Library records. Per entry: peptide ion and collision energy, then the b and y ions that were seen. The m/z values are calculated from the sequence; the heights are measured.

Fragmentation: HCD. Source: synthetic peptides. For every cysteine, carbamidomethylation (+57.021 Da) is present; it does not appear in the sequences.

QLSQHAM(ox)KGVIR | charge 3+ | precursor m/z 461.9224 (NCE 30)
175.119	19	y1
242.150	5	b2
286.698	9	y5++
288.203	11	y2
329.182	3	b3
360.215	20	y6++
387.271	10	y3
395.734	22	y7++
444.293	74	y4
457.241	1	b4
464.263	64	y8++
528.293	7	y9++
571.809	100	y10++
572.388	25	y5
628.351	17	y11++
719.423	10	y6
790.460	13	y7
927.519	5	y8

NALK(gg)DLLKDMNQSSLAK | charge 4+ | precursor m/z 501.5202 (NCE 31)
147.113	45	y1
186.087	42	b2
218.150	52	y2
299.171	25	b3
331.234	23	y3
385.214	5	b6++
418.266	79	y4
457.575	6	b11+++
505.298	100	y5
561.285	14	y10++
563.317	20	b9++
606.664	16	y15+++
617.827	25	y11++
628.837	14	b10++
633.357	25	y6
656.336	8	b5
685.858	12	b11++
731.882	16	y13++
747.400	7	y7
749.888	7	b12++
769.420	7	b6
882.504	9	b7
993.467	9	y9

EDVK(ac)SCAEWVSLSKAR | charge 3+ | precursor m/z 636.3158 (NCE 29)
175.119	4	y1
245.077	22	b2
246.156	4	y2
331.203	10	y6++
344.145	3	b3
374.251	5	y3
380.737	5	y7++
461.283	16	y4
473.777	5	y8++
514.251	3	b4
538.298	5	y9++
573.817	10	y10++
574.367	6	y5
653.832	25	y11++
661.399	58	y6
697.348	100	y12++
760.468	25	y7
782.401	45	y13++
831.935	7	y14++
889.449	3	y15++
946.547	21	y8
961.393	4	b8
1075.589	8	y9
1146.627	8	y10
1306.657	2	y11
1393.689	3	y12

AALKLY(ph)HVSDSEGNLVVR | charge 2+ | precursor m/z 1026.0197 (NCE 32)
175.119	31	y1
256.166	9	b3
274.187	15	y2
373.256	15	y3
384.261	21	b4
486.340	9	y4
497.345	63	b5
657.404	27	y6
740.374	46	b6
777.851	9	y13++
834.393	22	y14++
873.479	83	y8
877.433	40	b7
898.441	60	y15++
954.983	24	y16++
976.502	61	b8
988.506	20	y9
1075.538	100	y10
1174.606	64	y11
1178.561	34	b10
1311.665	90	y12
1394.635	12	b12
1554.695	30	y13
1667.779	17	y14

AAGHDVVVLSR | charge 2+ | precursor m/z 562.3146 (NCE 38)
143.081	9	b2
175.119	22	y1
200.103	2	b3
262.151	8	y2
337.162	10	b4
375.235	13	y3
452.189	19	b5
462.767	30	y8++
474.303	25	y4
491.277	12	y9++
526.796	8	y10++
551.257	9	b6
573.372	49	y5
650.326	6	b7
672.440	55	y6
749.394	3	b8
787.467	100	y7
924.526	5	y8
981.548	10	y9
1052.585	2	y10

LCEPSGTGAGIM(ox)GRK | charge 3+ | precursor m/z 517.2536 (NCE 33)
147.113	3	y1
254.139	1	y4++
274.122	36	b2
339.192	3	y6++
360.235	9	y3
374.710	2	y7++
403.165	8	b3
403.221	7	y8++
453.745	4	y9++
482.256	10	y10++
507.271	13	y4
525.772	18	y11++
574.298	100	y12++
620.355	4	y5
638.819	12	y13++
677.376	20	y6
718.835	9	y14++
748.413	8	y7
802.340	1	b8
805.435	20	y8
906.483	4	y9
963.504	8	y10
1050.536	10	y11
1147.589	6	y12

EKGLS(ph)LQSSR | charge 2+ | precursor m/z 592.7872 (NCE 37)
175.119	70	y1
258.145	16	b2
262.151	21	y2
315.166	28	b3
349.183	83	y3
477.242	100	y4
528.266	10	y9++
590.326	66	y5
757.324	13	y6
927.430	19	y8

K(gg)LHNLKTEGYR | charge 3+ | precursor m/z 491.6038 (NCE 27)
175.119	4	y1
304.169	2	b4++
313.151	8	y5++
338.182	1	y2
356.229	12	b2
360.711	4	b5++
377.198	11	y6++
395.204	27	y3
424.759	20	b6++
433.740	6	y7++
475.283	17	b7++
490.762	25	y8++
493.288	13	b3
524.246	31	y4
539.804	7	b8++
559.291	100	y9++
607.331	8	b4
615.833	23	y10++
625.294	86	y5
720.415	26	b5
753.389	12	y6
848.510	6	b6
866.473	4	y7
980.516	3	y8

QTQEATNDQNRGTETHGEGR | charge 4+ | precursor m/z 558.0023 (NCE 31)
175.119	2	y1
230.114	18	b2
232.140	12	y2
278.135	20	y5++
328.659	27	y6++
361.183	4	y3
393.180	1	y7++
418.204	42	y4
447.880	16	y12+++
472.215	4	y9++
486.222	10	y13+++
487.215	2	b4
524.237	31	y14+++
555.263	18	y5
557.919	100	y15+++
558.252	78	b5
581.598	70	y16+++
607.287	11	y11++
624.612	20	y17+++
667.299	4	y18+++
671.316	16	y12++
700.981	1	y19+++
728.830	19	y13++
785.354	3	y7
785.851	28	y14++
787.346	3	b14++
836.375	18	y15++
871.894	17	y16++
936.415	10	y17++
943.423	2	y9
1016.428	2	b9

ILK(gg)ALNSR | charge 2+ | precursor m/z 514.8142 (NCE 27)
175.119	3	y1
227.175	23	b2
262.151	7	y2
376.194	18	y3
401.730	73	y6++
458.272	78	y7++
469.313	35	b3
489.278	29	y4
540.350	8	b4
560.315	98	y5
653.434	5	b5
802.453	100	y6
915.537	14	y7

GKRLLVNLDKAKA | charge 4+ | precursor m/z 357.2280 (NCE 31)
171.616	8	b3++
186.124	11	b2
209.145	18	y4++
218.150	86	y2
266.658	15	y5++
284.700	41	b5++
289.187	100	y3
323.200	15	y6++
334.234	45	b6++
342.225	42	b3
380.222	41	y7++
391.256	93	b7++
414.263	18	y11+++
417.282	81	y4
429.756	30	y8++
447.798	11	b8++
455.309	26	b4
532.309	72	y5
568.393	95	b5
645.393	24	y6
667.461	38	b6
759.436	24	y7
781.504	54	b7

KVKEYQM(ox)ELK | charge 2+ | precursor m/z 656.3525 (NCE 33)
147.113	59	y1
228.171	41	b2
260.197	56	y2
356.266	12	b3
389.239	9	y3
462.236	3	b7++
485.308	9	b4
526.758	12	b8++
536.275	16	y4
542.771	78	y8++
583.300	9	b9++
592.305	16	y9++
664.333	12	y5
776.430	9	b6
827.397	50	y6
923.466	3	b7
956.439	75	y7
1052.508	22	b8
1084.534	100	y8
1165.592	16	b9
1183.603	31	y9

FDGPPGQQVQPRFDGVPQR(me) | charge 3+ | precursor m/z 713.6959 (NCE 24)
189.135	1	y1
263.103	5	b2
320.124	4	b3
417.177	5	b4
514.230	1	b5
543.296	25	y9++
570.336	4	y5
571.251	1	b6
607.325	100	y10++
656.860	11	y11++
685.363	1	y6
699.310	3	b7
720.889	14	y12++
784.918	8	y13++
813.429	19	y14++
861.955	86	y15++
910.482	8	y16++
926.437	3	b9
938.992	19	y17++
996.506	8	y18++
1054.495	3	b10